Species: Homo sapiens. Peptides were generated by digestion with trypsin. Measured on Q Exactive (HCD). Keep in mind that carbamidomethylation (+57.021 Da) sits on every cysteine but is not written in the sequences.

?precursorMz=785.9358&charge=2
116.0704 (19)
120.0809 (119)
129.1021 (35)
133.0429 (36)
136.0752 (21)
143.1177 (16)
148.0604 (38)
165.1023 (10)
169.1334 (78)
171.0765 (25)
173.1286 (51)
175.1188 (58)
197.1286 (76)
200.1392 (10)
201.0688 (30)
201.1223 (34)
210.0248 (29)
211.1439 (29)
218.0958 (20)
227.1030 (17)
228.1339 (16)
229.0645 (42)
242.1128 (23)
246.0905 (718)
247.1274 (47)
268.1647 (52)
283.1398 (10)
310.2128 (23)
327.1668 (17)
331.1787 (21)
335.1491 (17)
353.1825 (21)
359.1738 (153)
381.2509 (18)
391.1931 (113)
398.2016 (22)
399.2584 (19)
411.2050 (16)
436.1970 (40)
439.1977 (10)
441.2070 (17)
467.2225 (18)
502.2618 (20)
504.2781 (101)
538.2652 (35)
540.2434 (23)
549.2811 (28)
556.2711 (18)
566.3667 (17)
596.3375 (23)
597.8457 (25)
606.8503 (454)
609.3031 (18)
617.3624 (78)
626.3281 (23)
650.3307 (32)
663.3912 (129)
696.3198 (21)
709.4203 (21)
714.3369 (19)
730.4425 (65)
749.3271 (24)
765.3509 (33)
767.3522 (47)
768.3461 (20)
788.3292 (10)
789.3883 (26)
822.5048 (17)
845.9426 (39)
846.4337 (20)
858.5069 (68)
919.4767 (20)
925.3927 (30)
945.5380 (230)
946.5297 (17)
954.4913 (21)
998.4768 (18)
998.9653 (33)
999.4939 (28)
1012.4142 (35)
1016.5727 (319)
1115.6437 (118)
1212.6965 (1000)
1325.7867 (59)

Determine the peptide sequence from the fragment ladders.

Precursor: m/z 785.9358; charge: 2+; neutral mass: 1569.857 Da.

The y ions, taken from the C-terminus, build up from water plus a proton (19.018):
y1 175.1188: +156.1010 = R
y3 391.1931: +216.0743 = a gap that fits D + T, or E + S (order open)
y4 504.2781: +113.0850 = L/I
y5 617.3624: +113.0843 = L/I
y6 730.4425: +113.0801 = L/I
y7 858.5069: +128.0644 = Q
y8 945.5380: +87.0311 = S
y9 1016.5727: +71.0347 = A
y10 1115.6437: +99.0710 = V
y11 1212.6965: +97.0528 = P
y12 1325.7867: +113.0902 = L/I
Mass difference, last y ion to MH+: 245.08 = a gap that fits M + N (order open)

b series, read from the N-terminus, starting from a proton (1.007):
b2 246.0905: +245.0832 = a gap that fits M + N (order open)
b3 359.1738: +113.0833 = L/I
b(n) 626.3281: +267.1543 = unidentified residues

These singly charged ions give only part of the sequence: <245.0832>LPVASQLLL<216.0743>R. Read L as L or I.

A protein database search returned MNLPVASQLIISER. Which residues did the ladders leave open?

The gap of 245.0832 is MN, calculated 245.083.
The gap of 216.0743 is SE, calculated 216.075.
The peptide's calculated mass is 1569.855 Da.

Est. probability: 99%
Ion assignments: 175.12: y1; 391.19: y3; 504.28: y4; 617.36: y5; 730.44: y6; 858.51: y7; 945.54: y8; 1016.57: y9; 1115.64: y10; 1212.70: y11; 606.85: y11^2; 1325.79: y12; 663.39: y12^2; 246.09: b2; 359.17: b3; 626.33: b6; 597.85: y11-H2O^2; 229.06: b2-NH3; 439.20: b4-NH3; 538.27: b5-NH3; 609.30: b6-NH3; 218.10: a2; 331.18: a3; 169.13: int(PV-CO); 173.13: int(IS-CO); 197.13: int(PV); 200.14: int(NL-CO); 201.12: int(IS); 211.14: int(LP); 228.13: int(NL); 268.16: int(PVA); 310.21: int(LPV); 381.25: int(LPVA); 596.34: int(PVASQL)